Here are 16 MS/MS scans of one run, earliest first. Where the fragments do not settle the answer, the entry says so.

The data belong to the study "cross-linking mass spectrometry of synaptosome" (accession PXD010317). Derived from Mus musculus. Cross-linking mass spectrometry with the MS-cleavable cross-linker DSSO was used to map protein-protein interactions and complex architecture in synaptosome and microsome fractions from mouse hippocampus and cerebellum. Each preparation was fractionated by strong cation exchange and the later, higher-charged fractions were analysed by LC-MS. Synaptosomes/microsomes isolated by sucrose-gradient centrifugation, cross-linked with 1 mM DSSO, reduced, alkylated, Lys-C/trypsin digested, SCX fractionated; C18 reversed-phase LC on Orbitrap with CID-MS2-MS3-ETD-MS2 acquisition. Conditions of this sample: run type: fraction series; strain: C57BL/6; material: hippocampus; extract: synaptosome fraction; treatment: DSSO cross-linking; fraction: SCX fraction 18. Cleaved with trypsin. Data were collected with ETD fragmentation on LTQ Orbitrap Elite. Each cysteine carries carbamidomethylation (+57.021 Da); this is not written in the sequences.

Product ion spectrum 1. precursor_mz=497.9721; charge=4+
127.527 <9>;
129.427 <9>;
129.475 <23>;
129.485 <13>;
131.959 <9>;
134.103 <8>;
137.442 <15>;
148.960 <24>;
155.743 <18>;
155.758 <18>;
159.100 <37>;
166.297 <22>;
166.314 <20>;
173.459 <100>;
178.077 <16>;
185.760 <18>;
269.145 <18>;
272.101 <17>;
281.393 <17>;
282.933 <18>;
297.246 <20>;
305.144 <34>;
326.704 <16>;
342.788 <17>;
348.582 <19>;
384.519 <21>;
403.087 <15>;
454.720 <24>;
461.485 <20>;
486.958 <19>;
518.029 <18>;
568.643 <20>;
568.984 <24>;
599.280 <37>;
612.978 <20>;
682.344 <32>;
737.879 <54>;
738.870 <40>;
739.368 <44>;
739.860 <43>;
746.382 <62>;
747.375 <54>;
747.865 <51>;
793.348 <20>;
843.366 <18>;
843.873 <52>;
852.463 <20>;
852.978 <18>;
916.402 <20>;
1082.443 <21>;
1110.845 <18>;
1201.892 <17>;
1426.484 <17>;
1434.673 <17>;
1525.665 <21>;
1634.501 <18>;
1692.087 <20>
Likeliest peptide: EASAAMTNSSDRPCQAHR 60%
Marked peaks: 159.10 z1 | 305.14 c3 | 454.72 z7 2+ | 599.28 z10 2+ | 793.35 c8 | 843.37 z15 2+ | 916.40 c17 2+ | 1082.44 c11

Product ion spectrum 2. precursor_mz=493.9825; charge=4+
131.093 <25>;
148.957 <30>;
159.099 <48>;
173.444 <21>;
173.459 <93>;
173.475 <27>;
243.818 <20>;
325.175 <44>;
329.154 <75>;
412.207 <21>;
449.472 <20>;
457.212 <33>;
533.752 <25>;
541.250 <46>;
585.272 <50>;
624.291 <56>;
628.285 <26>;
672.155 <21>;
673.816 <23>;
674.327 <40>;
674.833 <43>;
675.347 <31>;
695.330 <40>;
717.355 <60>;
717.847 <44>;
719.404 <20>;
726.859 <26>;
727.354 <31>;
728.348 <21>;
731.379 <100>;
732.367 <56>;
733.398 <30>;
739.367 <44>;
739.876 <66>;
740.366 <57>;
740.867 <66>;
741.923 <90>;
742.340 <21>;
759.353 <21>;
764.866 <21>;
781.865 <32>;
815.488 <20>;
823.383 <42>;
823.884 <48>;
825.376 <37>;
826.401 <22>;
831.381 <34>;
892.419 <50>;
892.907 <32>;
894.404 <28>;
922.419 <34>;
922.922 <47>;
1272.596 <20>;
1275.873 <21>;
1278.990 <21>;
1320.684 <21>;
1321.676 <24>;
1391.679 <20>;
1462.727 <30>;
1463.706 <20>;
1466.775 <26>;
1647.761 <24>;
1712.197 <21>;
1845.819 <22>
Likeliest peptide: SSHQQEPPQPNVSESHGK 99%
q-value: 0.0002 | From protein: Formin-1 (Fmn1, Q05860) | Position in protein: 285-302
Marked peaks: 131.09 z1 | 325.18 z3 | 329.15 c3 | 412.21 z4 | 457.21 c4 | 533.75 z10 2+ | 541.25 z5 | 585.27 c5 | 624.29 c11 2+ | 628.29 z6 | 673.82 c12 2+ | 695.33 z13 2+ | 717.36 c13 2+ | 727.35 z7 | 759.35 z14 2+ | 781.87 c14 2+ | 823.38 z15 2+ | 823.88 z15 2+ iso1 | 825.38 c15 2+ | 922.42 c17 2+ | 922.92 c17 2+ iso1

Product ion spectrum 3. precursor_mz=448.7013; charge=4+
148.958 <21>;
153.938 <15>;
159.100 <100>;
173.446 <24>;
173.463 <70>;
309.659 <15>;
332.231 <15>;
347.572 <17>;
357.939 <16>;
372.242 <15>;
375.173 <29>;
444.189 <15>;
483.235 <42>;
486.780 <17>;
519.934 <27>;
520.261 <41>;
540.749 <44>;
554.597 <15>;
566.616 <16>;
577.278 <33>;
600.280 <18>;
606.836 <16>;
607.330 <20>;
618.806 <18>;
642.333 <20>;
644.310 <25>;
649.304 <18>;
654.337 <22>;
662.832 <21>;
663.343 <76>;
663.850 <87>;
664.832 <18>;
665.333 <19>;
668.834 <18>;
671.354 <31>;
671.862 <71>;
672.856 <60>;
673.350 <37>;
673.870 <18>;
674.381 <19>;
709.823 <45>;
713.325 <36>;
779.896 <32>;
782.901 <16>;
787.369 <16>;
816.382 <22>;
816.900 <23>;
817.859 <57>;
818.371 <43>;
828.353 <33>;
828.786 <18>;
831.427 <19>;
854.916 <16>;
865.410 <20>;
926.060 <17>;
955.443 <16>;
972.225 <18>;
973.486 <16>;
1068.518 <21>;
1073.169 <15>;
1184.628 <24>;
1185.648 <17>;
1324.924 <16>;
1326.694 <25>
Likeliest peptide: DSYSSRDYPSSRDTR 99%
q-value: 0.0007 | From protein: RNA binding motif protein, X-linked-like-1 (Rbmxl1, Q91VM5) | Position in protein: 215-229
Marked peaks: 159.10 z1 | 309.66 z5 2+ | 375.17 z3 | 483.24 z8 2+ | 540.75 z9 2+ | 709.82 c12 2+ | 713.33 c6 | 787.37 z13 2+ | 817.86 c14 2+ | 828.35 c7

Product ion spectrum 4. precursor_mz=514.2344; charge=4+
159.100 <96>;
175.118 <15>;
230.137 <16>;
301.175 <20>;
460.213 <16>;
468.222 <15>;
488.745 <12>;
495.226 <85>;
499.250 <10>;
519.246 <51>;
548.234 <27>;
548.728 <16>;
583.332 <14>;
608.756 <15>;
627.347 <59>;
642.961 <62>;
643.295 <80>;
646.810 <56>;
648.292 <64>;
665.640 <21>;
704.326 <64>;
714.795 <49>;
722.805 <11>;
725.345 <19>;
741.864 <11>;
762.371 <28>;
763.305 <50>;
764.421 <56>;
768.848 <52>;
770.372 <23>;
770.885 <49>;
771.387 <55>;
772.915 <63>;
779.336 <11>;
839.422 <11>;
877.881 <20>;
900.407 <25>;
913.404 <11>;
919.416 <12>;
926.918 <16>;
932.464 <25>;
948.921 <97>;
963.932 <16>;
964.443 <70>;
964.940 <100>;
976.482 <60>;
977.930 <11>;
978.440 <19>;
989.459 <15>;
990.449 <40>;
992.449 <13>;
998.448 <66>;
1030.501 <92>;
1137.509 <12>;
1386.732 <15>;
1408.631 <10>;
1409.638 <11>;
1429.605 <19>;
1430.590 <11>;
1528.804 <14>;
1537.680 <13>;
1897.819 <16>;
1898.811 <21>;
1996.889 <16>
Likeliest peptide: (-17.03)-QQELKDPHCRDEM(+15.99)AAAR 99%
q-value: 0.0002 | From protein: Catenin alpha-2 (Ctnna2, Q61301) | Position in protein: 194-210
Marked peaks: 159.10 z1 | 175.12 y1 | 230.14 z2 | 301.18 z3 | 460.21 z8 2+ | 488.75 c8 2+ | 499.25 c4 | 519.25 z5 | 608.76 z10 2+ | 627.35 c5 | 642.96 z16 3+ | 643.30 z16 3+ iso1 | 646.81 c10 2+ | 648.29 z6 | 704.33 c11 2+ | 714.80 z12 2+ | 763.31 z7 | 768.85 c12 2+ | 779.34 y7 | 839.42 c7 | 877.88 c14 2+ | 913.40 c15 2+ | 919.42 z8 | 948.92 c16 2+ | 963.93 z16 2+ | 976.48 c8

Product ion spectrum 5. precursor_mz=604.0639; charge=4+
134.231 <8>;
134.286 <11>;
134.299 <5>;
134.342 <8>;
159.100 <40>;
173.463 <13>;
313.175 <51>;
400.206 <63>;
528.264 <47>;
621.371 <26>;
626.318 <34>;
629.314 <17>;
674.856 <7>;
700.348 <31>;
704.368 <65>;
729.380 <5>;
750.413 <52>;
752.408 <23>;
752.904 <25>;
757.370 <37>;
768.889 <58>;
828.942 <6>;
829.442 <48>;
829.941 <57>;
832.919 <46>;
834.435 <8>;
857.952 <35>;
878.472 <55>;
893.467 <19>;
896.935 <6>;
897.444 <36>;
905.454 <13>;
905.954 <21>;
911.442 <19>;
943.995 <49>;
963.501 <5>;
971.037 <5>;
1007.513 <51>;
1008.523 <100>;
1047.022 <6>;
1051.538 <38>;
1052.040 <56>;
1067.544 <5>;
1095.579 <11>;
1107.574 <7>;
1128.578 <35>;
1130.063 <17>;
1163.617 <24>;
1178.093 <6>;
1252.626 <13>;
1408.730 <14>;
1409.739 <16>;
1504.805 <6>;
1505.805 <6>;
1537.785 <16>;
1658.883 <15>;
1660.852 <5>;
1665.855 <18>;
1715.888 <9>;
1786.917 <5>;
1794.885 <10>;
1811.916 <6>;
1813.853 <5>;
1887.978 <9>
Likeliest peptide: (-17.03)-QPLGKPEQERSPRGPGATQSGPR 99%
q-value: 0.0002 | From protein: Protein bassoon (Bsn, O88737) | Position in protein: 253-275
Marked peaks: 159.10 z1 | 313.18 z3 | 400.21 z4 | 528.26 z5 | 621.37 c6 | 626.32 z13 2+ | 629.31 z6 | 700.35 z7 | 704.37 z14 2+ | 750.41 c7 | 752.41 c13 2+ | 752.90 c13 2+ iso1 | 757.37 z8 | 768.89 z15 2+ | 829.44 c15 2+ | 829.94 c15 2+ iso1 | 832.92 z16 2+ | 857.95 c16 2+ | 878.47 c8 | 893.47 c17 2+ | 897.44 z17 2+ | 911.44 z10 | 944.00 c18 2+ | 1007.51 c9 | 1051.54 c20 2+ | 1052.04 c20 2+ iso1 | 1067.54 z11 | 1128.58 c22 2+ | 1163.62 c10 | 1408.73 z14+H | 1409.74 z14+H iso1 | 1537.79 z15+H | 1794.89 z17+H

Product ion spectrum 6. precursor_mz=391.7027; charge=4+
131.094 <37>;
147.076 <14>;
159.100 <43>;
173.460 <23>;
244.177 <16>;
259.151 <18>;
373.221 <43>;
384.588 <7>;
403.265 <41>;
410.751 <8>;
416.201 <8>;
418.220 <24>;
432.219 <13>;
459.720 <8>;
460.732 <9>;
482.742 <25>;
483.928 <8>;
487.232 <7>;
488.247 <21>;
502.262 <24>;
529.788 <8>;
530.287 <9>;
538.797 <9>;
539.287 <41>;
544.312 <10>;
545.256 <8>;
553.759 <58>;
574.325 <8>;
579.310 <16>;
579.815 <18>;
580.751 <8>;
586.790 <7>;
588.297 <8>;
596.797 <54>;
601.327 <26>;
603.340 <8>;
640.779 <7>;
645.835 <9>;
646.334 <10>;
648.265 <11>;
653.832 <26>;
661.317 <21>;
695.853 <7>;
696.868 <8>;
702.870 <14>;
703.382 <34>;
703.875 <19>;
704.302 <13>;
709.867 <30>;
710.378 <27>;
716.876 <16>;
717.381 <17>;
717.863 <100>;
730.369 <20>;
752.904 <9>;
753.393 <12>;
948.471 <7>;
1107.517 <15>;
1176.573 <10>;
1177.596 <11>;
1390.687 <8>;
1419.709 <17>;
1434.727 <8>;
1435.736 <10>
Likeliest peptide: unknown

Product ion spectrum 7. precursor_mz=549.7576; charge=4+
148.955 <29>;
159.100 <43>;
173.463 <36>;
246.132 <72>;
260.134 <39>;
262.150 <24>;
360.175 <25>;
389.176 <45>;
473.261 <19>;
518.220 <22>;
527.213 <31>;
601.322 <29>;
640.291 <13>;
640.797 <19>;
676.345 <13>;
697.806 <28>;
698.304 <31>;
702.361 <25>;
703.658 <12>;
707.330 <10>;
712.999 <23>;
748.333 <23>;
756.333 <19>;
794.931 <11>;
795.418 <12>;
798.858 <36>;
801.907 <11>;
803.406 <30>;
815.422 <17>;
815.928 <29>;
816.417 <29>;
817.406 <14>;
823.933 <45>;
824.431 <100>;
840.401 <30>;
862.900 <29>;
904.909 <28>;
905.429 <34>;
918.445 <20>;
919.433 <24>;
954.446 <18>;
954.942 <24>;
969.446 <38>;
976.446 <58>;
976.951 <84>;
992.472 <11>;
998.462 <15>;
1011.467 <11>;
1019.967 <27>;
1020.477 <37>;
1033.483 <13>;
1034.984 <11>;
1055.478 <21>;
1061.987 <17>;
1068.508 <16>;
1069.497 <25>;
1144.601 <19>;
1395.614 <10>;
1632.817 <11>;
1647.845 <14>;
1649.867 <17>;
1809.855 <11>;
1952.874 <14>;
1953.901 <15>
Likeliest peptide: ANGEETHCHLIDTTQINSR 99%
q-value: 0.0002 | From protein: RAS guanyl-releasing protein 1 (Rasgrp1, Q9Z1S3) | Position in protein: 159-177
Marked peaks: 159.10 z1 | 246.13 z2 | 260.13 c3 | 262.15 y2 | 360.18 z3 | 389.18 c4 | 473.26 z4 | 518.22 c5 | 527.21 c9 2+ | 601.32 z5 | 640.29 c11 2+ | 640.80 c11 2+ iso1 | 697.81 c12 2+ | 698.30 c12 2+ iso1 | 702.36 z6 | 703.66 z18 3+ | 748.33 c13 2+ | 756.33 c7 | 798.86 c14 2+ | 803.41 z7 | 840.40 z14 2+ | 862.90 c15 2+ | 904.91 z15 2+ | 918.45 z8 | 919.43 c16 2+ | 969.45 z16 2+ | 976.45 c17 2+ | 976.95 c17 2+ iso1 | 1019.97 c18 2+ | 1020.48 c18 2+ iso1 | 1144.60 z10 | 1809.86 z15+H | 1953.90 y16

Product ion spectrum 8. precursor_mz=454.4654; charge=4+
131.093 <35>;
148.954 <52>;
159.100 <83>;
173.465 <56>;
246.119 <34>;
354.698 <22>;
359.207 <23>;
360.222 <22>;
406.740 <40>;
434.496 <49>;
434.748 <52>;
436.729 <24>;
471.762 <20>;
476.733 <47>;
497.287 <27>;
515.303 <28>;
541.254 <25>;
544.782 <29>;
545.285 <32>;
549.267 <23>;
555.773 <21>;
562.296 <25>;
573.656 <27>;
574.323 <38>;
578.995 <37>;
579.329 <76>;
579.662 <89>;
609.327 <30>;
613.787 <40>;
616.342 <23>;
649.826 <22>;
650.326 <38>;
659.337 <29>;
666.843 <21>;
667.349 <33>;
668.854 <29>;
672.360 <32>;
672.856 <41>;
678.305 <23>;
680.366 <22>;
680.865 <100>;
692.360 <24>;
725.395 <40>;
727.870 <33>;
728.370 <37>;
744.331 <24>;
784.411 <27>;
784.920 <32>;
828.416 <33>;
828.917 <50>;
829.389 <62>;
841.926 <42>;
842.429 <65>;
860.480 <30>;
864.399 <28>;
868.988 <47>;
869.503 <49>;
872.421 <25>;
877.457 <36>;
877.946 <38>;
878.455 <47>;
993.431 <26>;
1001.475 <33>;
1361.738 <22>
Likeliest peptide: KTTEEEEEDELHIGR 90%
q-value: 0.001 | From protein: Low-density lipoprotein receptor-related protein 8 (Lrp8, Q924X6) | Position in protein: 901-915
Marked peaks: 159.10 z1 | 354.70 z6 2+ | 476.73 z8 2+ | 541.25 z9 2+ | 744.33 c12 2+ | 829.39 c14 2+ | 864.40 c7 | 993.43 c8

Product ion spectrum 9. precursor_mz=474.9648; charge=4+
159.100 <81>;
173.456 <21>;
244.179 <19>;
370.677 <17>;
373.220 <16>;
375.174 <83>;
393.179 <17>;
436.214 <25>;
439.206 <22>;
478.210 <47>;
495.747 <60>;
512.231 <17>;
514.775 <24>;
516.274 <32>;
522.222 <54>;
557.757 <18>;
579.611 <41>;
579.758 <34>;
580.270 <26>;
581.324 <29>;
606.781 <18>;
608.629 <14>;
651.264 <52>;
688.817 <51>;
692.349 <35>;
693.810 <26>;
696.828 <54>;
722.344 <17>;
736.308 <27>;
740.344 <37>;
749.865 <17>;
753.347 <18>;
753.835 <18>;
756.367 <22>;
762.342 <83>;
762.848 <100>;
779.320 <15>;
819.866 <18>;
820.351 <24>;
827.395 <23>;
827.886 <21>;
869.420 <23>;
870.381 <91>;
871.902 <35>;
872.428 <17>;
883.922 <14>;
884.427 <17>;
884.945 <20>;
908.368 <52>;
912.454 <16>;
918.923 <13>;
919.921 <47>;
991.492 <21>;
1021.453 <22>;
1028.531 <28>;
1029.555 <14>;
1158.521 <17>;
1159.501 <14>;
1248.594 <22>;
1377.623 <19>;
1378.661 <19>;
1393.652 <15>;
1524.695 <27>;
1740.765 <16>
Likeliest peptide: unassigned

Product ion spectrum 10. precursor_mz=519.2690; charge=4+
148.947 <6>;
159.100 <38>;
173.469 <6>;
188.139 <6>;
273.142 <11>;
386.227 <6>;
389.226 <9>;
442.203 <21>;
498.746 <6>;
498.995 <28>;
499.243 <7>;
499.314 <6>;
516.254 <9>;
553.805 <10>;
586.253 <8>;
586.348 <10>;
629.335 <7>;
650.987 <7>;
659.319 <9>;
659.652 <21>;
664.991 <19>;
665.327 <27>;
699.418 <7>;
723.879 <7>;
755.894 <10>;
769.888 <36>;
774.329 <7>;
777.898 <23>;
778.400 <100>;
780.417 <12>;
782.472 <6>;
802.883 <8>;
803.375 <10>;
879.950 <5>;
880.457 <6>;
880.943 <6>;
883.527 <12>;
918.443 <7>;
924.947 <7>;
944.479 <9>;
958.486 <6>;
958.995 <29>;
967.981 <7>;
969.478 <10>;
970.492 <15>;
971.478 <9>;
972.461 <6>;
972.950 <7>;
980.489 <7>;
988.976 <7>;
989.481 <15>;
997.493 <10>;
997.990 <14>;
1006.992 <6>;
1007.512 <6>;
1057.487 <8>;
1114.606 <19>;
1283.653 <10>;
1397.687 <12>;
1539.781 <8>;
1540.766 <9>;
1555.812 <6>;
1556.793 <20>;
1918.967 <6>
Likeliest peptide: VAEQLRHPASEPNLDLER 90%
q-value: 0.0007 | From protein: Microtubule-actin cross-linking factor 1, isoforms 1/2/3/4 (Macf1, Q9QXZ0) | Position in protein: 1227-1244
Marked peaks: 159.10 z1 | 188.14 c2 | 516.25 z4 | 553.81 c10 2+ | 629.34 z5 | 723.88 c13 2+ | 780.42 c14 2+ | 879.95 z15 2+ | 880.46 z15 2+ iso1 | 944.48 z16 2+ | 959.00 c17 2+ | 969.48 z8

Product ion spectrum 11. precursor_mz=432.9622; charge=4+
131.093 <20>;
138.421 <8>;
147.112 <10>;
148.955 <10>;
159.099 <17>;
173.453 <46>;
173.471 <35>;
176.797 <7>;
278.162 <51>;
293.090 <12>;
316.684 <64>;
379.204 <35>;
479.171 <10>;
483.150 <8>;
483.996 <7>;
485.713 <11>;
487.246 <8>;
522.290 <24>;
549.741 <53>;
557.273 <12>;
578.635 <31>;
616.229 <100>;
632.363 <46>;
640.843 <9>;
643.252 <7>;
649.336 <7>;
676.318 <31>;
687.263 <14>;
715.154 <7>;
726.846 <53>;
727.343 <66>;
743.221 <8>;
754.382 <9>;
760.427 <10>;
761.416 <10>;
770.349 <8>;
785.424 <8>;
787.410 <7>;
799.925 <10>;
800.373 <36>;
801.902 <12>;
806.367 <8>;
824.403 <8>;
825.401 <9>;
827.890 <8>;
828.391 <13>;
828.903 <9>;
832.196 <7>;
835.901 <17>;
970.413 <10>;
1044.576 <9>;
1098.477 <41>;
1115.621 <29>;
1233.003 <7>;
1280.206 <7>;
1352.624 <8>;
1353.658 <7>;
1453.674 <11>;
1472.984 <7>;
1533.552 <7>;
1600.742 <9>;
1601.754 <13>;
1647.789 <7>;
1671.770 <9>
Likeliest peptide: DCWHAVPSQRPTFK 99%
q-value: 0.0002
Marked peaks: 131.09 z1 | 147.11 y1 | 278.16 z2 | 293.09 c2 | 316.68 z5 2+ | 379.20 z3 | 479.17 c3 | 485.71 c8 2+ | 522.29 z9 2+ | 549.74 c9 2+ | 616.23 c4 | 632.36 z5 | 676.32 c11 2+ | 687.26 c5 | 726.85 c12 2+ | 727.34 c12 2+ iso1 | 760.43 z6 | 800.37 c13 2+ | 970.41 c8 | 1044.58 z9+H | 1098.48 c9 | 1115.62 z10+H

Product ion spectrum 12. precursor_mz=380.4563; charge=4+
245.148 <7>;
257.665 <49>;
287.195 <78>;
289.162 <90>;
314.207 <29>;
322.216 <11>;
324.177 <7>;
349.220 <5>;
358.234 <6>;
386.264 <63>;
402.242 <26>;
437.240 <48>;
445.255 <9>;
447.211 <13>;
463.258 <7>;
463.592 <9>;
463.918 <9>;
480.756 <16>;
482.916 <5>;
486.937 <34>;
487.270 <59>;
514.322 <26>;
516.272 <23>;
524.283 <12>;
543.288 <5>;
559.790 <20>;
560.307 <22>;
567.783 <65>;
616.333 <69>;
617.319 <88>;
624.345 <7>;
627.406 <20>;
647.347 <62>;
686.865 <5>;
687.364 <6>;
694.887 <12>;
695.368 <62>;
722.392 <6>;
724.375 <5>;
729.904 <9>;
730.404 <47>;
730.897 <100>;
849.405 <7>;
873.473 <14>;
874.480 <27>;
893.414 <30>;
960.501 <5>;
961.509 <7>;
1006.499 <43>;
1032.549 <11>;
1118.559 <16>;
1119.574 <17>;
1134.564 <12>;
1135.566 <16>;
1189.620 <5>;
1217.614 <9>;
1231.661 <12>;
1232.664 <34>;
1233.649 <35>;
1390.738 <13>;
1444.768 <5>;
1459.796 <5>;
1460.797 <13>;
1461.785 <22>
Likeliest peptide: DRLSASDMLQVRK 99%
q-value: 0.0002 | From protein: WD repeat-containing protein 48 (Wdr48, Q8BH57) | Position in protein: 583-595
Marked peaks: 257.67 z4 2+ | 287.20 z2 | 289.16 c2 | 314.21 z5 2+ | 324.18 c6 2+ | 386.26 z3 | 402.24 c3 | 437.24 z7 2+ | 447.21 c8 2+ | 463.26 z12 3+ | 463.59 z12 3+ iso1 | 463.92 c12 3+ | 480.76 z8 2+ | 514.32 z4 | 516.27 z9 2+ | 559.79 z10 2+ | 567.78 c10 2+ | 616.33 z11 2+ | 617.32 c11 2+ | 627.41 z5 | 647.35 c6 | 695.37 c12 2+ | 873.47 z7 | 874.48 z7+H | 893.41 c8 | 960.50 z8 | 961.51 z8+H | 1006.50 c9 | 1032.55 z9+H | 1134.56 c10 | 1135.57 c10 iso1 | 1231.66 z11 | 1232.66 z11+H

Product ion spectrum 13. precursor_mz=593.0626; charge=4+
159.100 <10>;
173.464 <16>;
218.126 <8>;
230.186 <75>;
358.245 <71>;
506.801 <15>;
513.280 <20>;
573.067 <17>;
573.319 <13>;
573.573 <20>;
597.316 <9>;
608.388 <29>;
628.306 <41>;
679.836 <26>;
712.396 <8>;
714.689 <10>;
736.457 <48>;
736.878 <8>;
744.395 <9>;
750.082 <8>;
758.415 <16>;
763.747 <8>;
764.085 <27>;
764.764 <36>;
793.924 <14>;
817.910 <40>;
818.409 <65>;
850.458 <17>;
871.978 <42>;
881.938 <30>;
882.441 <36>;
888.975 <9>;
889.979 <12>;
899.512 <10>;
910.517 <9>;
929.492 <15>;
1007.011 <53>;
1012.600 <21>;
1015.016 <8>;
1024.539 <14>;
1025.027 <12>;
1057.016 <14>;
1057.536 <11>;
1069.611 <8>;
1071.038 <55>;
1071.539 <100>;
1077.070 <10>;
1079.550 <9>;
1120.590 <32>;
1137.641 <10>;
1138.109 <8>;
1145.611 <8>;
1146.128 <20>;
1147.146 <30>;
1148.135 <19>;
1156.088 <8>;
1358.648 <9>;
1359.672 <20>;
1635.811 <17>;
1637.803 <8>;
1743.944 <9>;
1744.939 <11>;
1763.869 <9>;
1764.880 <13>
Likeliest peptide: IVQHLQYIGWPAYRDTPPSK 99%
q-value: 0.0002 | From protein: Receptor-type tyrosine-protein phosphatase T (Ptprt, Q99M80) | Position in protein: 1344-1363
Marked peaks: 218.13 z2 | 230.19 c2 | 358.25 c3 | 506.80 c8 2+ | 513.28 z5 | 608.39 c5 | 628.31 z6 | 679.84 z12 2+ | 712.40 c12 2+ | 793.92 c13 2+ | 817.91 z14 2+ | 818.41 z14 2+ iso1 | 871.98 c14 2+ | 881.94 z15 2+ | 882.44 z15 2+ iso1 | 899.51 c7 | 929.49 c15 2+ | 1007.01 z17 2+ | 1012.60 c8 | 1069.61 c9 | 1071.04 z18 2+ | 1071.54 z18 2+ iso1 | 1077.07 c18 2+ | 1120.59 c19 2+ | 1359.67 z12+H | 1635.81 z14+H | 1763.87 z15+H | 1764.88 z15+H iso1

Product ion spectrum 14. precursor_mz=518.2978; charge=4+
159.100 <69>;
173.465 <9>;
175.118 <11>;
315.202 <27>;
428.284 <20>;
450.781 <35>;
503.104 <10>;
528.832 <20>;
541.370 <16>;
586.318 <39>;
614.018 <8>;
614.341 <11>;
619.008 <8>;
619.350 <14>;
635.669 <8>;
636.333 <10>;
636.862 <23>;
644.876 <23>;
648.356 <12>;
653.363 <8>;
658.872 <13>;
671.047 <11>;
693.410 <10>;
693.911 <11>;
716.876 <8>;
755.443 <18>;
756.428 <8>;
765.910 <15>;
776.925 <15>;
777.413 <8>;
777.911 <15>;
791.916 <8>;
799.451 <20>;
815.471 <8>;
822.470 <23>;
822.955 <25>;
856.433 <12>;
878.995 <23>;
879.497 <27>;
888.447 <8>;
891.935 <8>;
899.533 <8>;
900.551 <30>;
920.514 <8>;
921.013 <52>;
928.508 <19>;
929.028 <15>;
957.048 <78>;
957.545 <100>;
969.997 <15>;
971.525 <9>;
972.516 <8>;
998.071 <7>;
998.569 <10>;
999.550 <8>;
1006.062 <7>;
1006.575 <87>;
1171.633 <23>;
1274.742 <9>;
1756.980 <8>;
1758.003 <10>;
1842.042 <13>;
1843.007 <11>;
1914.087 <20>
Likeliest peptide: ITDPEILESRYPVILRR 99%
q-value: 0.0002 | From protein: 5-oxoprolinase (Oplah, Q8K010) | Position in protein: 1145-1161
Marked peaks: 159.10 z1 | 175.12 y1 | 315.20 z2 | 428.28 z3 | 450.78 z7 2+ | 528.83 z8 2+ | 541.37 z4 | 586.32 c10 2+ | 614.02 z15 3+ | 636.86 z10 2+ | 693.41 z11 2+ | 693.91 z11 2+ iso1 | 765.91 c13 2+ | 799.45 c7 | 879.00 c15 2+ | 879.50 c15 2+ iso1 | 900.55 z7 | 920.51 z15 2+ | 928.51 c8 | 957.05 c16 2+ | 957.55 c16 2+ iso1 | 1171.63 c10 | 1756.98 c15

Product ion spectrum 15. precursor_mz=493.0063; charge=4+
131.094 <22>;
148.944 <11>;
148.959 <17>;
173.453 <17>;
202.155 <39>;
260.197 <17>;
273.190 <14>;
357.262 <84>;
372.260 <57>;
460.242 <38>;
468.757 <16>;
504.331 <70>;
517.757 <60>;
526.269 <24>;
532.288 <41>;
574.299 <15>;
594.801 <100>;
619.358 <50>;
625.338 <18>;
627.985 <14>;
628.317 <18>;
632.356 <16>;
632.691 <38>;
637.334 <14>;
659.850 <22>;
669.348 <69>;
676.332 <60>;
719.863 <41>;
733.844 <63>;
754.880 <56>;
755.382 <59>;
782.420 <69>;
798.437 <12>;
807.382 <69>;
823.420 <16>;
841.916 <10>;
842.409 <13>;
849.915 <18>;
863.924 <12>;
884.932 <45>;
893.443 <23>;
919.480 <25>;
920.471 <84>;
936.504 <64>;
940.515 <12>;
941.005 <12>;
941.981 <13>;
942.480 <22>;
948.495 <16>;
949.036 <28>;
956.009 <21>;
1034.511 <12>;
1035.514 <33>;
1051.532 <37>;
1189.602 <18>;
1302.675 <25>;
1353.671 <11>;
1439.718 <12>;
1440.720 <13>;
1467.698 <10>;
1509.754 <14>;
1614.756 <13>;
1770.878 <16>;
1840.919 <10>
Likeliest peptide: ALAVCHGPLDHYDFLIK 99%
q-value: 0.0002
Marked peaks: 131.09 z1 | 202.16 c2 | 260.20 y2 | 273.19 c3 | 357.26 z3 | 372.26 c4 | 460.24 z7 2+ | 468.76 c9 2+ | 504.33 z4 | 517.76 z8 2+ | 526.27 c10 2+ | 532.29 c5 | 574.30 z9 2+ | 594.80 c11 2+ | 619.36 z5 | 627.99 z16 3+ | 628.32 z16 3+ iso1 | 669.35 c6 | 676.33 c12 2+ | 719.86 z12 2+ | 733.84 c13 2+ | 782.42 z6 | 798.44 y6 | 807.38 c14 2+ | 823.42 c8 | 863.92 c15 2+ | 884.93 z15 2+ | 919.48 z7 | 920.47 c16 2+ | 936.50 c9 | 1034.51 z8 | 1035.51 z8+H | 1051.53 c10 | 1302.68 z11+H

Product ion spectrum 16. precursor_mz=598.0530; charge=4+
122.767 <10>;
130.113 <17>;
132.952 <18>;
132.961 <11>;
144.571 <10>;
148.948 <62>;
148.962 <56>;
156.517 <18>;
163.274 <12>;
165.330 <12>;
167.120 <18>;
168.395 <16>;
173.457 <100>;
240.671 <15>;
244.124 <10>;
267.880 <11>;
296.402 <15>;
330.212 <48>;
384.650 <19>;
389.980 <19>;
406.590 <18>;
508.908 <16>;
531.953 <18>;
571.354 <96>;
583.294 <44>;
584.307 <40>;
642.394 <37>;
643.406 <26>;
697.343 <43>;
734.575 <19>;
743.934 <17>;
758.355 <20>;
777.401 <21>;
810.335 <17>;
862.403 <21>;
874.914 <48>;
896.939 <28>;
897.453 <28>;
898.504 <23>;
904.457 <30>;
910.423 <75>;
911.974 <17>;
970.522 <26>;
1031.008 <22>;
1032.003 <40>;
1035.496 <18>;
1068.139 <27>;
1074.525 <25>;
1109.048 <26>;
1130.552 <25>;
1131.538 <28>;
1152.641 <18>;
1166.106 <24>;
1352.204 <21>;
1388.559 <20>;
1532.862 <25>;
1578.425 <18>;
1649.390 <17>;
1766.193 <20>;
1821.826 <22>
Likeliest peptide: LAQLQAAYHQLFQDYDSHIK 90%
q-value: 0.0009 | From protein: NF-kappa-B essential modulator (Ikbkg, O88522) | Position in protein: 227-246
Marked peaks: 330.21 c3 | 571.35 c5 | 583.29 z5 | 642.39 c6 | 874.91 z14 2+ | 904.46 c15 2+ | 910.42 z15 2+ | 1031.01 z17 2+ | 1130.55 c19 2+